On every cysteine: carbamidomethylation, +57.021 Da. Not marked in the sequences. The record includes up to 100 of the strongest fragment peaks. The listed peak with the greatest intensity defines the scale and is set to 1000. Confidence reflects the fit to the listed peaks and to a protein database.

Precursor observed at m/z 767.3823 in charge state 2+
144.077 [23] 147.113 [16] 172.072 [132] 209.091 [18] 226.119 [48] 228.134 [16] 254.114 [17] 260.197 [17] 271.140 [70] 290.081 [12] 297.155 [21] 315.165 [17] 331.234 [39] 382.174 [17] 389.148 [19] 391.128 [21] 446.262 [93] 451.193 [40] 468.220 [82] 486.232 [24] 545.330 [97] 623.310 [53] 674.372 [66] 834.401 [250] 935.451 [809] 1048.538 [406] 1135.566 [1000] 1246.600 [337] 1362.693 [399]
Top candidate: (carb)-QVQSLTCEVDALK
Conf.: 75%
Could also be: something else (confidence 25%)
Neutral mass: 1532.750 Da
Fragment annotation: 1135.566: y10 | 935.451: y8 | 1048.538: y9 | 1362.693: y12 | 1246.600: y11-NH3 | 834.401: y7 | 172.072: b1 | 545.330: y5 | 446.262: y4 | 271.140: b2 | 674.372: y6 | 623.310: y11-H2O++ | 331.234: y3 | 486.232: b4 | 144.077: a1 | 297.155: int VQS-H2O | 391.128: int TCE | 389.148: int CEV | 260.197: y2 | 254.114: b2-NH3 | 382.174: b3-NH3 | 315.165: int VQS | 228.134: int VQ | 147.113: y1 | 290.081: int CE

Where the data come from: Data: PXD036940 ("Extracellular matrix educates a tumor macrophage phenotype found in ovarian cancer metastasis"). Sample from Homo sapiens. Experimental condition: clinical group: ovarian cancer metastasis; extract: ECM enrichment, urea solubilization, trypsin digest. Protease for the digest: trypsin. The instrument used was Q Exactive.